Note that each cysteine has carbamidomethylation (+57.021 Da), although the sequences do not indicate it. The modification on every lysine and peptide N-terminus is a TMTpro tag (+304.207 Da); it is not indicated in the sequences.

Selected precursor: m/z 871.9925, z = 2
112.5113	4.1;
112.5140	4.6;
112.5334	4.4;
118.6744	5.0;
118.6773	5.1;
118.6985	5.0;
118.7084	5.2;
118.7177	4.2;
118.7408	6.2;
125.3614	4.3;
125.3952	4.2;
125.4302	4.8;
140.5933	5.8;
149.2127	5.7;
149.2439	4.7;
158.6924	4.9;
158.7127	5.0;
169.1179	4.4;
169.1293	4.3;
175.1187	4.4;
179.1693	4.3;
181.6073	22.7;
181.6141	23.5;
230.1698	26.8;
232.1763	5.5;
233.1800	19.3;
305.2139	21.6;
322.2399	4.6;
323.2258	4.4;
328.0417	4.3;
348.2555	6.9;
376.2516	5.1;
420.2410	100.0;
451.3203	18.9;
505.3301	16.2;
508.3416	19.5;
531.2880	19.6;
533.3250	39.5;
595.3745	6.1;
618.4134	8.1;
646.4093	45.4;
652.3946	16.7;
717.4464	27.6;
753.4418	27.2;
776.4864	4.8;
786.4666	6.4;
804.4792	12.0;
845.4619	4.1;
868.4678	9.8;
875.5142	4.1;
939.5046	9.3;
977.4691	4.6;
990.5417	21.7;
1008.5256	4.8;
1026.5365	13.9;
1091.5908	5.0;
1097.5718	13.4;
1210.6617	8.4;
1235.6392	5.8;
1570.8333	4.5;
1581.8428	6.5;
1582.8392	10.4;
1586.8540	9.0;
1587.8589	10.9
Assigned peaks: b1 420.2410, b3 646.4093, b2 533.3250, b4 717.4464, y5 753.4418, b7 990.5417, tag ion 305.2139, y2 508.3416, y1 451.3203, y4 652.3946, a2 505.3301, y8 1026.5365, y9 1097.5718, b5 804.4792, y6 868.4678, y7 939.5046, y10 1210.6617, a3 618.4134, b5-H2O 786.4666, y3 595.3745, b10 1235.6392, b8 1091.5908, y8-H2O 1008.5256, a5 776.4864, b6 875.5142
What it could be:
  DILASADTGSGK - 99%
Mods: only the fixed ones; Theoretical neutral mass: 1741.9707 Da; Share of listed intensity explained: 61%; Bonds covered: 11 of 11; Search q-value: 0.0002; From protein: Probable ATP-dependent RNA helicase DDX59 (DDX59, Q5T1V6); Precursor neutral mass: 1741.970 Da; Order not shown by the fragments: none

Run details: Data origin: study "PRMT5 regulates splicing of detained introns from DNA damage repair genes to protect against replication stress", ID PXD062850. The sample derives from Homo sapiens. The study asks why Merkel cell carcinoma cells are sensitive to PRMT5 inhibition. Cells were treated with a PRMT5 inhibitor for 4, 8 or 12 days and profiled by multiplexed TMT proteomics, alongside CRISPR screening and transcriptome analysis of detained intron splicing. Sample details: material: Merkel cell carcinoma cells. Proteins were proteolysed with trypsin. The instrument was Orbitrap Eclipse, and the fragmentation method was HCD.